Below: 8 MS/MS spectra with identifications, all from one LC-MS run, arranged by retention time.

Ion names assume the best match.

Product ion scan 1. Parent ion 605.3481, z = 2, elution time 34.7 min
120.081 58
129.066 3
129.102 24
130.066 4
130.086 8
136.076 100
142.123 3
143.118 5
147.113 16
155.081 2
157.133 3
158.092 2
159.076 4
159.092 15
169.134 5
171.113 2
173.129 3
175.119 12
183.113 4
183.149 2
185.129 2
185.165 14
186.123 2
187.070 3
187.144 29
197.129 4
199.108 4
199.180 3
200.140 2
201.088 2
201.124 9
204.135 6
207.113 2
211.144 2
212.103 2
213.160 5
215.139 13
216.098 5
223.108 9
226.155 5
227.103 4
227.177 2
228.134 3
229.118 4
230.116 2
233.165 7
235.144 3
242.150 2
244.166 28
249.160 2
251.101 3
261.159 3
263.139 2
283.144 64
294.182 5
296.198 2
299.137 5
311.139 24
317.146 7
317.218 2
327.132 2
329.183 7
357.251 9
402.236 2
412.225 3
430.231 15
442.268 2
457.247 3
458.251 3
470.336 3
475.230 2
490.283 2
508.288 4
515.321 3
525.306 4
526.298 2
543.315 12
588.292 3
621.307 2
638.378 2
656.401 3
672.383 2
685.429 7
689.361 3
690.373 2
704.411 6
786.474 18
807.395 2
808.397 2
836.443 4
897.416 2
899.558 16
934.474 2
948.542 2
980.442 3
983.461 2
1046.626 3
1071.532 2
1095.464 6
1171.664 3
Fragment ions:
147.11: y(1) +K
244.17: y(2) +P
357.25: y(3) +L
470.34: y(4) +I
685.43: y(6) +SQ
786.47: y(7) +T
899.56: y(8) +I
1046.63: y(9) +F
311.14: b(2) +YF
129.10: y(1)-H2O
130.09: y(1)-NH3
226.16: y(2)-H2O
283.14: a(2)
183.15: internal LP-CO
187.14: internal IT-CO
197.13: internal IT-H2O
199.18: internal IL-CO
211.14: internal LP
215.14: internal IT
216.10: internal SQ
227.18: internal IL
233.17: internal FI-CO
242.15: internal QI
261.16: internal FI
299.14: internal TSQ-H2O
317.15: internal TSQ
329.18: internal SQI
430.23: internal ITSQ
442.27: internal SQIL
120.08: imm(F)
136.08: imm(Y)
First choice: YFITSQILPK - 99%

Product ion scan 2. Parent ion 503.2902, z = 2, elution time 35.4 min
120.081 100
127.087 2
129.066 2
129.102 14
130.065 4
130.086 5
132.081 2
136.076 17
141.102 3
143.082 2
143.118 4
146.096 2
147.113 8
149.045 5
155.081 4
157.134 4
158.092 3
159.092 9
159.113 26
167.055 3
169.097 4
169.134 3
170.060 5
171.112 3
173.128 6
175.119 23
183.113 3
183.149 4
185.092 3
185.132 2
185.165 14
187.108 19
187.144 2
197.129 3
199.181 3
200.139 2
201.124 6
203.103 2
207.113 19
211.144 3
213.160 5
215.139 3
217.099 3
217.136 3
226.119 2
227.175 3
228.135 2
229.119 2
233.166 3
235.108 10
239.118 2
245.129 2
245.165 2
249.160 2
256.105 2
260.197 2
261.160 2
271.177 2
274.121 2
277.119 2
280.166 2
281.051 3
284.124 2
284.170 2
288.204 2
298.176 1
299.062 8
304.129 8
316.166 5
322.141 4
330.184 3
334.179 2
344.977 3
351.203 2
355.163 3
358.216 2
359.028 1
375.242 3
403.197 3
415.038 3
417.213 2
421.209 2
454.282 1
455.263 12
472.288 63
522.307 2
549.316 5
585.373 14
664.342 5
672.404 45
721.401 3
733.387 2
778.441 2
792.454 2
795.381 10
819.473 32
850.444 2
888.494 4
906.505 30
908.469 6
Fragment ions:
175.12: y(1) +R
288.20: y(2) +L
472.29: y(4) +PS
585.37: y(5) +L
672.40: y(6) +S
819.47: y(7) +F
906.51: y(8) +S
187.11: b(2) +VS
334.18: b(3) +F
421.21: b(4) +S
158.09: y(1)-NH3
271.18: y(2)-NH3
454.28: y(4)-H2O
455.26: y(4)-NH3
228.14: y(4)-NH3^2
888.49: y(8)-H2O
169.10: b(2)-H2O
316.17: b(3)-H2O
403.20: b(4)-H2O
159.11: a(2)
173.13: internal SL-CO
183.11: internal SL-H2O
183.15: internal LP-CO
185.09: internal PS
201.12: internal SL
207.11: internal SF-CO
211.14: internal LP
217.10: internal SF-H2O
235.11: internal SF
280.17: internal SLP-H2O
298.18: internal SLP
304.13: internal SFS-H2O
322.14: internal SFS
120.08: imm(F)
First choice: VSFSLPSLR - 99%

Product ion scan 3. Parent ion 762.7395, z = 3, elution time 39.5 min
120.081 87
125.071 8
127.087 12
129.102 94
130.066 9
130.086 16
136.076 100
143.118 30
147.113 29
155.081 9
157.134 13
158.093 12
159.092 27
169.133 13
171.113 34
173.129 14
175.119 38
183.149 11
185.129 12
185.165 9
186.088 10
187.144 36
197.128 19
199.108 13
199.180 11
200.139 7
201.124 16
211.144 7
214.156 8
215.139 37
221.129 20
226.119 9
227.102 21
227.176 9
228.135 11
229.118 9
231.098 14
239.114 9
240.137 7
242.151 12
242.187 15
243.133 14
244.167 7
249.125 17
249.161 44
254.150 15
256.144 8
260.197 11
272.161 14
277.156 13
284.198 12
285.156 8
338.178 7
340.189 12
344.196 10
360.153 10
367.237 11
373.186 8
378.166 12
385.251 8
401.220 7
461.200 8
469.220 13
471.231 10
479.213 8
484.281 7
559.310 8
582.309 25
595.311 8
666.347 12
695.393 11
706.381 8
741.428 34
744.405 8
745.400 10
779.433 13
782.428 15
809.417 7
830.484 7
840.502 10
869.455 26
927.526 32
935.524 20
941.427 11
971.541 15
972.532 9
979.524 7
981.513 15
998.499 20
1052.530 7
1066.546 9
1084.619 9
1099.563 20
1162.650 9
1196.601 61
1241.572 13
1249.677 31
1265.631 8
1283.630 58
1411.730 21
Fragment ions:
175.12: y(1) +R
338.18: y(2) +Y
469.22: y(3) +M
582.31: y(4) +L
695.39: y(5) +I
782.43: y(6) +S
869.46: y(7) +S
998.50: y(8) +E
1099.56: y(9) +T
1196.60: y(10) +P
1283.63: y(11) +S
1411.73: y(12) +K
171.11: b(2) +LG
284.20: b(3) +L
385.25: b(4) +T
158.09: y(1)-NH3
1265.63: y(11)-H2O
367.24: b(4)-H2O
744.41: b(7)-H2O
143.12: a(2)
254.15: internal GLT-H2O
272.16: internal GLT
360.15: internal FTE-H2O
378.17: internal FTE
479.21: internal TFTE
120.08: imm(F)
136.08: imm(Y)
First choice: LGLTFTEIKSPTESSILMYR - 99%
Likely co-fragmented peptide: IYSGGLGVLAGDYLK, 2+, precursor 763.42. Ions: y(1) 147.11, y(2) 260.20, b(2) 277.16, y(5) 595.31, y(6) 666.35, y(7) 779.43, y(9) 935.52, y(12) 1162.65, y(13) 1249.68

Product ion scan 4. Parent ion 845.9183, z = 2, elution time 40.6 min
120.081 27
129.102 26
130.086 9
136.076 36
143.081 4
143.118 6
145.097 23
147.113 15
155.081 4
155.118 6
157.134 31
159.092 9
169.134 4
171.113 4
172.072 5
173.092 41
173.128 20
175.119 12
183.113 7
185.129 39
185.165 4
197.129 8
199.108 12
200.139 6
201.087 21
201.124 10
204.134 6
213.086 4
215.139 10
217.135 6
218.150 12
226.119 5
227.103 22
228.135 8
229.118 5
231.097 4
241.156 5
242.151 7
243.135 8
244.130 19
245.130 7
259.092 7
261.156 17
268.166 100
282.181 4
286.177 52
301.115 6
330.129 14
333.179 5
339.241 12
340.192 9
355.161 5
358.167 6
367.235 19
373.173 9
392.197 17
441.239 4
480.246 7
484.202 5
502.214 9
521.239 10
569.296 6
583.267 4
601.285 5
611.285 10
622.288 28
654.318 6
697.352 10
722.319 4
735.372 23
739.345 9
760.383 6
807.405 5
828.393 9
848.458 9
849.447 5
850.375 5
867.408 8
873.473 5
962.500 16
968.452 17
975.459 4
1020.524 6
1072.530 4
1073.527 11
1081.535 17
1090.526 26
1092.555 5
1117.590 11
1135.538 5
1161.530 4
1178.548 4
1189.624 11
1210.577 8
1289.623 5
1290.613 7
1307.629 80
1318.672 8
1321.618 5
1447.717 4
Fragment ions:
147.11: y(1) +K
204.13: y(2) +G
261.16: y(3) +G
392.20: y(4) +M
521.24: y(5) +E
622.29: y(6) +T
735.37: y(7) +I
848.46: y(8) +I
962.50: y(9) +N
1189.62: y(11) +VQ
1318.67: y(12) +E
1447.72: y(13) +E
173.09: b(2) +TA
244.13: b(3) +A
373.17: b(4) +E
502.21: b(5) +E
601.29: b(6) +V
129.10: y(1)-H2O
130.09: y(1)-NH3
1073.53: y(10)-NH3
155.08: b(2)-H2O
226.12: b(3)-H2O
355.16: b(4)-H2O
484.20: b(5)-H2O
583.27: b(6)-H2O
145.10: a(2)
330.13: internal AEE
First choice: TAAEEVQNIITEMGGK - 99%
Likely co-fragmented peptide: ALTVPELTQQMFDAK, 2+, precursor 846.44. Ions: b(2) 185.13, y(2) 218.15, b(3) 286.18, y(3) 333.18, y(4) 480.25, y(5) 611.29, y(6) 739.35, y(7) 867.41, y(8) 968.45, y(9) 1081.54, y(10) 1210.58, y(11) 1307.63

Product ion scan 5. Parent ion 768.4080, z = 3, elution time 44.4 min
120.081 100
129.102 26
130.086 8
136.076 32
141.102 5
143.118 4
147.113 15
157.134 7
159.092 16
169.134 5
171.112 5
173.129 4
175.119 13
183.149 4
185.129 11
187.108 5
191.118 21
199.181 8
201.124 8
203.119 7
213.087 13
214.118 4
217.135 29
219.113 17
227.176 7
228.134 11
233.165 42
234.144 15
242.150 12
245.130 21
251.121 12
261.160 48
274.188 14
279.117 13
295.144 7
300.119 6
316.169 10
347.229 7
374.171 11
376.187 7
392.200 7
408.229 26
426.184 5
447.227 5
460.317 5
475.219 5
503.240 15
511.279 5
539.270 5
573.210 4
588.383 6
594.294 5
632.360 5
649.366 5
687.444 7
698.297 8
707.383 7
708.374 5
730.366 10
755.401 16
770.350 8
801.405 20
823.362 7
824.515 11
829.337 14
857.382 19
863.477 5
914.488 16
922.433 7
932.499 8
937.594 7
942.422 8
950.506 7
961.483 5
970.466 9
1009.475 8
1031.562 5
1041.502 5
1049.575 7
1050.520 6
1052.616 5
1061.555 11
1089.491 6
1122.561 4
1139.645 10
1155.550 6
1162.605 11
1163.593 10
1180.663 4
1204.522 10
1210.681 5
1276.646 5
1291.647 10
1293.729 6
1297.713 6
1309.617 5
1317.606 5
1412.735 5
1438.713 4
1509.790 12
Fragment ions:
147.11: y(1) +K
234.14: y(2) +S
347.23: y(3) +L
460.32: y(4) +L
588.38: y(5) +Q
687.44: y(6) +V
937.59: y(8) +LH
1052.62: y(9) +D
1139.65: y(10) +S
1210.68: y(11) +A
1297.71: y(12) +S
649.37: y(12)^2
1412.74: y(13) +D
1509.79: y(14) +P
755.40: y(14)^2
261.16: b(2) +LF
408.23: b(3) +F
539.27: b(4) +M
129.10: y(1)-H2O
130.09: y(1)-NH3
233.17: a(2)
511.28: a(4)
300.12: internal PDS
316.17: internal MIA
392.20: internal FMI
426.18: internal FFM
120.08: imm(F)
First choice: LFFMIAAPDSASDLHVQLLSK - 99%
Likely co-fragmented peptide: AFLDFIMSDEYGK, 2+, precursor 768.36. Ions: b(2) 219.11, b(4) 447.23, b(5) 594.29, y(6) 698.30, y(7) 829.34, y(8) 942.42, y(9) 1089.49, y(10) 1204.52, y(11) 1317.61

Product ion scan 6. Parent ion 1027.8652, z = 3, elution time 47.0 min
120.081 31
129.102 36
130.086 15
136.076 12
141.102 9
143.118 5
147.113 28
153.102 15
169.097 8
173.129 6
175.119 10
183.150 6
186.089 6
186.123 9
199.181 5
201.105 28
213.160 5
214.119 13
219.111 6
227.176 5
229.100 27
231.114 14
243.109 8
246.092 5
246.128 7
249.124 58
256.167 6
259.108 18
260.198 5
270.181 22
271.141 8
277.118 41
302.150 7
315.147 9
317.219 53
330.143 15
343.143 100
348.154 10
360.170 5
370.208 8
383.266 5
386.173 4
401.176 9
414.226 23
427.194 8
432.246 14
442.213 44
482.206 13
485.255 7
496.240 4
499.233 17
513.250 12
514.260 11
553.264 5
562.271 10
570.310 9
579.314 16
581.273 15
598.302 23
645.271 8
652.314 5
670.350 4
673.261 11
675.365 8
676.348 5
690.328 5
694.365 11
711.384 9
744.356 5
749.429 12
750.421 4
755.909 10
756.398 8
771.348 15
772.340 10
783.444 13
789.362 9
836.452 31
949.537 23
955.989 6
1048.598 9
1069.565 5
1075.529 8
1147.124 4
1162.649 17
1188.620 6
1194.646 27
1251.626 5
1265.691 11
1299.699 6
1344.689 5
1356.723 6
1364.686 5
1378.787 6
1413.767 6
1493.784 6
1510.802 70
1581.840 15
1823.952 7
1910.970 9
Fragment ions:
147.11: y(1) +K
260.20: y(2) +I
317.22: y(3) +G
432.25: y(4) +D
579.31: y(5) +F
749.43: y(7) +GL
836.45: y(8) +S
949.54: y(9) +I
1048.60: y(10) +V
1162.65: y(11) +N
1299.70: y(12) +H
1356.72: y(13) +G
1413.77: y(14) +G
1510.80: y(15) +P
755.91: y(15)^2
1581.84: y(16) +A
1823.95: y(19) +GGQ
1910.97: y(20) +S
955.99: y(20)^2
1147.12: y(24)^2
277.12: b(2) +EF
348.15: b(3) +A
789.36: b(7)
129.10: y(1)-H2O
130.09: y(1)-NH3
675.37: y(6)-NH3
670.35: y(13)-NH3^2
1493.78: y(15)-NH3
259.11: b(2)-H2O
330.14: b(3)-H2O
427.19: b(4)-H2O
673.26: b(6)-NH3
771.35: b(7)-H2O
772.34: b(7)-NH3
249.12: a(2)
141.10: internal AP-CO
169.10: internal AP
186.09: internal GQ
186.12: internal NV-CO
199.18: internal IL-CO
201.11: internal PM-CO
213.16: internal VI
214.12: internal NV
219.11: internal FA
227.18: internal IL
229.10: internal PM
243.11: internal GGQ
246.09: internal MN
256.17: internal VGV
270.18: internal GVI
271.14: internal NVG
343.14: internal PMN
370.21: internal NVGV
383.27: internal GVIL
442.21: internal PMNV
499.23: internal PMNVG
562.27: internal PGGHNV
598.30: internal PMNVGV
120.08: imm(F)
First choice: EFAPMNVGVILSGGQAPGGHNVISGLFDGIK - 99%

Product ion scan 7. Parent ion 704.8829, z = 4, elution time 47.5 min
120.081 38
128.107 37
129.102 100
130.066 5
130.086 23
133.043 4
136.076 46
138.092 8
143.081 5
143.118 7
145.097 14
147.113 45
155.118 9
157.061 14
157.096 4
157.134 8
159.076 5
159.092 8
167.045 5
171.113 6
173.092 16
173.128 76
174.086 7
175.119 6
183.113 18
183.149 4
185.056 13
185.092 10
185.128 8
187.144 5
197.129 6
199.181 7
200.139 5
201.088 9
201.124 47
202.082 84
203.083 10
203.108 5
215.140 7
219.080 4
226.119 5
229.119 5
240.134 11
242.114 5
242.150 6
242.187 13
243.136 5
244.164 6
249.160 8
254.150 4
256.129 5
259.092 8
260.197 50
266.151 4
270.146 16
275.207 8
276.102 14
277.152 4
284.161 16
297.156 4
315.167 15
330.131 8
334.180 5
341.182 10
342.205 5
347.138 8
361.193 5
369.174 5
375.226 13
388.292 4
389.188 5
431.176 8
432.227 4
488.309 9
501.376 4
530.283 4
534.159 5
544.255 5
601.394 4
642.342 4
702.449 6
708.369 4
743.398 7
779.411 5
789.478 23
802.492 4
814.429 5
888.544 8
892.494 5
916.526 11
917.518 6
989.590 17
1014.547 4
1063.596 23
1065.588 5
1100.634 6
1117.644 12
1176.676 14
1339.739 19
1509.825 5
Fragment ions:
147.11: y(1) +K
260.20: y(2) +I
375.23: y(3) +D
488.31: y(4) +I
601.39: y(5) +L
789.48: y(7) +ST
888.54: y(8) +V
989.59: y(9) +T
1117.64: y(10) +Q
173.09: b(2) +AT
1014.55: b(10)
129.10: y(1)-H2O
130.09: y(1)-NH3
242.19: y(2)-H2O
256.13: b(3)-H2O
145.10: a(2)
342.21: internal LID
First choice: ATTVEELKAALEDAEKQTVSTLIDIK - 90%

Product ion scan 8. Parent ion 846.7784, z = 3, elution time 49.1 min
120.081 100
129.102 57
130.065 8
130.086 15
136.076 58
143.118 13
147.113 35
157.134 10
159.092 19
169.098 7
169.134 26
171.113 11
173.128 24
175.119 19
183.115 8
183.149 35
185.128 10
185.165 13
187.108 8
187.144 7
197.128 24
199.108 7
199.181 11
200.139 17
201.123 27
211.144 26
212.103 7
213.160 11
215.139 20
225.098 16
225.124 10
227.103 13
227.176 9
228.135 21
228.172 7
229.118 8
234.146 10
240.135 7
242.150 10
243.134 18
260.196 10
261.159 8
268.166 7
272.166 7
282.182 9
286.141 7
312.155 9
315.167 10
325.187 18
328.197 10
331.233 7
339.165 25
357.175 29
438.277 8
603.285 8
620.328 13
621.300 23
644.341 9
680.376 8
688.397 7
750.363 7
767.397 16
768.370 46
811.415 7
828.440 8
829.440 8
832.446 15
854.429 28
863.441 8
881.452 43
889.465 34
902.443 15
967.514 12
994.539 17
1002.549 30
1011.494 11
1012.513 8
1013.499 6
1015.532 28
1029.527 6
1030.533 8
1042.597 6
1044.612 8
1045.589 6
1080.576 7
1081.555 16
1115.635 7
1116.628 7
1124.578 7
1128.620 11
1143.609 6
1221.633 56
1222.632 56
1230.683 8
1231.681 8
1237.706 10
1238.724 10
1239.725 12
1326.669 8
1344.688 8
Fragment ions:
147.11: y(1) +K
234.15: y(2) +S
620.33: y(6)
767.40: y(7) +F
854.43: y(8) +S
967.51: y(9) +L
1081.56: y(10) +N
902.44: b(8)
1015.53: b(9) +L
1128.62: b(10) +L
1344.69: b(12) +ES
129.10: y(1)-H2O
130.09: y(1)-NH3
750.36: y(7)-NH3
199.11: b(2)-NH3
1030.53: b(19)-NH3^2
315.17: internal SLN
120.08: imm(F)
First choice: KSLTELDDLLESLNLSFGTDISK - 99%
Likely co-fragmented peptide: YSPLNILGPIMMAAAK, 2+, precursor 845.46. Ions: y(8) 832.45, y(9) 889.47, y(10) 1002.55, y(11) 1115.64

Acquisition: The digestion used trypsin. Acquisition details: instrument Q Exactive HF, fragmentation HCD.